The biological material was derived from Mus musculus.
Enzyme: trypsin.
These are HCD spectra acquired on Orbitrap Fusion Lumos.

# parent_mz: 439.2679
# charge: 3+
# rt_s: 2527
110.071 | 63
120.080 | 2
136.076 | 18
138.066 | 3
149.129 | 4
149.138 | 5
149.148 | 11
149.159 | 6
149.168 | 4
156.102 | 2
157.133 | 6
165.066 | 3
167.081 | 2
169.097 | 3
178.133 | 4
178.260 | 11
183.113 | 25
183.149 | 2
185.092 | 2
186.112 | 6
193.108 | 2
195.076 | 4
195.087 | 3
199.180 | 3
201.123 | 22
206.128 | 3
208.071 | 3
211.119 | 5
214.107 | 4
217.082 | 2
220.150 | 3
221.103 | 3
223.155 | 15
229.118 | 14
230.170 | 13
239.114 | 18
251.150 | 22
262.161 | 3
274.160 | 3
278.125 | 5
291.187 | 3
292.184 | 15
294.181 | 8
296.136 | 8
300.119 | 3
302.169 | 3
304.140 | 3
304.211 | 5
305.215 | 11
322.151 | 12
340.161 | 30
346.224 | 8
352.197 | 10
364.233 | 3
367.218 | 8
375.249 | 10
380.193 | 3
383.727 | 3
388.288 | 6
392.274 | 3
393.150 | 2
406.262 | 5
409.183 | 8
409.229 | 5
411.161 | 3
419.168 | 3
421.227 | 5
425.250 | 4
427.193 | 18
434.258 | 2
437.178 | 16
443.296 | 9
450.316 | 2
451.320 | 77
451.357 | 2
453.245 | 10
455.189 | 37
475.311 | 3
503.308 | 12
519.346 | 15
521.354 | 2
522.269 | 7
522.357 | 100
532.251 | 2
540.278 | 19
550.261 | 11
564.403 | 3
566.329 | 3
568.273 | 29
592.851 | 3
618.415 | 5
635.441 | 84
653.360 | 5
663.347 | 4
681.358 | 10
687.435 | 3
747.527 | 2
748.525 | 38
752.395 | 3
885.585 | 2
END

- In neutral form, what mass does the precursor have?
  That works out to 1314.782 Da: (m/z − 1.00728) × 3.

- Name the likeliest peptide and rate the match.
  LDTTHLLAK(+304.21), probability 99%

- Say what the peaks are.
  y2 522.357, y3 635.441, y1 451.320, immonium H 110.071, y4 748.525, internal-DTTH 455.189, internal-TTH 340.161, b5 568.273, a2 201.123, internal-HL 251.150, a5 540.278, internal-TH 239.114, internal-HL-CO 223.155, b2 229.118, internal-TTH-H2O 322.151, intact tag 305.215, b5-H2O 550.261, internal-TTHL 453.245, internal-THL 352.197, b6 681.358, y5^2 443.296, a6 653.360, internal-TH-CO 211.119, y3-NH3 618.415, b6-H2O 663.347, internal-HLL 364.233, internal-TH-H2O 221.103, y8-H2O^2 592.851, a3 302.169, y5 885.585, internal-DT 217.082

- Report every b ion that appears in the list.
  b2, b5 and b6.

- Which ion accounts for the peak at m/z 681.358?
  m/z 681.358 represents b6, namely the first 6 residues (LDTTHL), charge 1+.

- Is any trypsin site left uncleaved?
  Zero missed sites.

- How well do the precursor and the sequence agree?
  The theoretical value, m/z 439.2683, yields a relative error of -1.0 ppm.